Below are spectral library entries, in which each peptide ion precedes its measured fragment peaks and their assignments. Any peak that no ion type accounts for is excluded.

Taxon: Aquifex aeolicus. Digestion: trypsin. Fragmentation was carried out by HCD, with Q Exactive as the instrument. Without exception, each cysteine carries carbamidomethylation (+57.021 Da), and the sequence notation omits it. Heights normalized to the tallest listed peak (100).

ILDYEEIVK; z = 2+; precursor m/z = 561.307
```
{199.181, 80} [a2]
{227.175, 22} [b2]
{246.181, 13} [y2]
{259.092, 7} [internal EE]
{279.098, 7} [internal DY]
{359.266, 12} [y3]
{488.311, 9} [y4]
{537.184, 30} [internal DYEE]
{617.353, 8} [y5]
{780.416, 27} [y6]
{895.440, 100} [y7]
{1008.528, 39} [y8]
```
Estimated probability: 99%

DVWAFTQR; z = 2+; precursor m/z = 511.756
```
{158.094, 4} [y1-NH3]
{159.092, 100} [Imm-W]
{175.119, 21} [y1]
{187.108, 70} [a2]
{215.103, 10} [b2]
{230.129, 11} [internal WA-CO]
{258.123, 9} [internal WA]
{286.152, 4} [y2-NH3]
{303.177, 5} [y2]
{387.196, 5} [y3-NH3]
{396.195, 21} [y6-NH3++]
{401.181, 10} [b3]
{404.225, 19} [y3]
{472.220, 5} [b4]
{551.293, 59} [y4]
{622.331, 89} [y5]
{808.409, 74} [y6]
```
Estimated probability: 99%

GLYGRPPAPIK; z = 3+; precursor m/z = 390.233
```
{171.113, 20} [b2]
{260.197, 9} [y2]
{357.249, 27} [y3]
{377.193, 19} [internal YGR]
{418.260, 47} [y8++]
{499.792, 100} [y9++]
{622.391, 15} [y6]
{835.513, 7} [y8]
```
Estimated probability: 99%

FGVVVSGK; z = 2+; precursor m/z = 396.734
```
{177.102, 27} [a2]
{204.134, 25} [y2]
{205.097, 52} [b2]
{291.166, 51} [y3]
{304.163, 30} [b3]
{390.235, 50} [y4]
{489.303, 73} [y5]
{588.373, 31} [y6]
{645.394, 100} [y7]
```
Estimated probability: 99%